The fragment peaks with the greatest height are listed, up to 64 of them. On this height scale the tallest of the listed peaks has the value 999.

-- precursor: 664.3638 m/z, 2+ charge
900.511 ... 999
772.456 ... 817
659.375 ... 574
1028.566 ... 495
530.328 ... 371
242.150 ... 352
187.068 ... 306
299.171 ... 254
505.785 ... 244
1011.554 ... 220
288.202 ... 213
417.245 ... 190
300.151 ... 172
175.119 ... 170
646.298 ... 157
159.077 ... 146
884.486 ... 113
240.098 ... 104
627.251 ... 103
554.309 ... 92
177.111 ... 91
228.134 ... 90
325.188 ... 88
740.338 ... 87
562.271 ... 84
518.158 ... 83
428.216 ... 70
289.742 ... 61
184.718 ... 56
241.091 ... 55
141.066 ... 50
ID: GELQQLEIELR, 99%
Modifications: none | Elemental formula: C57H98N16O20 | Calculated monoisotopic mass: 1326.7143 Da | Precursor mass error: -1.0 ppm | Explained intensity: 77% | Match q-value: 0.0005 | Residues the ladder does not order: G1-E2
Ions assigned:
a2: 159.077
y1: 175.119
b2: 187.068
internal LQ: 242.150
y2: 288.202
b3: 300.151
y3: 417.245
b4: 428.216
y8-H2O^2: 505.785
y4: 530.328
y5: 659.375
y6: 772.456
y7: 900.511
y8-NH3: 1011.554
y8: 1028.566

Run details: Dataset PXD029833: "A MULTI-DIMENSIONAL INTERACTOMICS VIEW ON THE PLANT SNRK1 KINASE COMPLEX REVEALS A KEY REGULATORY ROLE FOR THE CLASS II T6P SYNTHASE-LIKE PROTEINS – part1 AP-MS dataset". Species of origin: Arabidopsis thaliana. The protease here was trypsin.